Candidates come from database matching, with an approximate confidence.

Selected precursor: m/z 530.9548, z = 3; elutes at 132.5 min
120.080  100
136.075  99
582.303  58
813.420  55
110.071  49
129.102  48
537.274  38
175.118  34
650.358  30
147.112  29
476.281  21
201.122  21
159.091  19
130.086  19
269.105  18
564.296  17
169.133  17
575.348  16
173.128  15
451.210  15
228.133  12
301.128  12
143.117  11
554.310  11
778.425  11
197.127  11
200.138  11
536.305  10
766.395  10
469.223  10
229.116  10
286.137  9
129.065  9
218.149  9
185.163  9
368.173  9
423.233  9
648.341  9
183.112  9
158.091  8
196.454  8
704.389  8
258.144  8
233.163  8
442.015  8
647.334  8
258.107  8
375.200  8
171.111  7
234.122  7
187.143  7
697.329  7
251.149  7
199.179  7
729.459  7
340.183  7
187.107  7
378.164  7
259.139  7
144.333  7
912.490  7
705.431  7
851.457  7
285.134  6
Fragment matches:
175.118,y1
423.233,y3
537.274,y4
650.358,y5
813.420,y6
912.490,y7
269.105,b2
368.173,b3
469.223,b4
582.303,b5
340.183,b6^2
778.425,b7
158.091,y1-NH3
259.139,y2-NH3
451.210,b4-H2O
564.296,b5-H2O
554.310,a5
169.133,PV-CO internal
173.128,VT-CO internal
183.112,VT-H2O internal
197.127,PV internal
200.138,LN-CO internal
201.122,VT internal
228.133,LN internal
375.200,LNF internal
110.071,imm. H
120.080,imm. F
136.075,imm. Y
Candidate: HMVTLPVYLNFTR (99%)
Modified residues: none
Molecular formula: C74H115N19O18S
Precursor error: +2.4 ppm
Explained intensity: 63%
Cleavages seen: 10 of 12
Species: Sparus aurata

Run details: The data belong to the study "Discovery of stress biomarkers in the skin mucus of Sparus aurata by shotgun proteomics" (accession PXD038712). The sample analysed here came from Sparus aurata. Experimental condition: material: skin mucus; treatment: repeated net-handling. The sample was digested using trypsin. The mass spectrometer used for acquisition was Q Exactive.